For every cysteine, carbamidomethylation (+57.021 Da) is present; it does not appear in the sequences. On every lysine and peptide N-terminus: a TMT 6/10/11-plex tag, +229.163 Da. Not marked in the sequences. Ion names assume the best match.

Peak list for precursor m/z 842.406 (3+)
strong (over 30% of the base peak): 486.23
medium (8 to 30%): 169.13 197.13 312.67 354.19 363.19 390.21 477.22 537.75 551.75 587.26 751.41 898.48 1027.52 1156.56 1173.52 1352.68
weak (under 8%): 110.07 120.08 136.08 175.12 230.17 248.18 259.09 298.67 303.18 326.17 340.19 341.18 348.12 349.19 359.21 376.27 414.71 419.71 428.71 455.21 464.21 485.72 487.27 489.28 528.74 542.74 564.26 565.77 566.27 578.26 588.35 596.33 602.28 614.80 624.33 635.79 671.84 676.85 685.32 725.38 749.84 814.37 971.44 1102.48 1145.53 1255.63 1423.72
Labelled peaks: {"imm. H": 110.07, "imm. F": 120.08, "imm. Y": 136.08, "internal-PV-CO": 169.13, "y1": 175.12, "internal-PV": 197.13, "intact tag": 230.17, "internal-EE": 259.09, "y2": 303.18, "b4^2": 312.67, "internal-PVE": 326.17, "internal-TMD": 348.12, "b5-H2O^2": 354.19, "b1": 359.21, "b5^2": 363.19, "y3": 390.21, "b6-H2O^2": 419.71, "b6^2": 428.71, "internal-PVEE": 455.21, "b7-H2O^2": 477.22, "b7^2": 486.23, "b3": 487.27, "y4": 489.28, "b8-H2O^2": 542.74, "b8^2": 551.75, "b9-H2O^2": 578.26, "b9^2": 587.26, "y5": 588.35, "a4": 596.33, "internal-PVEEF": 602.28, "b4": 624.33, "b10^2": 635.79, "y11^2": 676.85, "b11^2": 685.32, "b5": 725.38, "b12^2": 749.84, "y6": 751.41, "b13^2": 814.37, "y7": 898.48, "b7": 971.44, "y8": 1027.52, "b8": 1102.48, "a9": 1145.53, "y9": 1156.56, "b9": 1173.52, "y10": 1255.63, "y11": 1352.68, "y12": 1423.72}
Candidate peptides:
- EAGHTMDMAPVEEFYVVSQR (0.99)
Explained intensity: 90%
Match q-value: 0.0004
Taxon: Oceanidesulfovibrio marinus
Measured neutral mass: 2524.196 Da
Peptide ends: one end was not made by the enzyme
Order not shown by the fragments: A2-G3

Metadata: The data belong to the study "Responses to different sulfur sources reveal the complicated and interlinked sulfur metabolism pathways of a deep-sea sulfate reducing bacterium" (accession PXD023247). The sample analysed here came from Oceanidesulfovibrio marinus. Recorded for this sample: run type: fraction series; strain: CS1; material: cells. Proteins were digested with trypsin. MS instrument: Q Exactive Plus | fragmentation: HCD.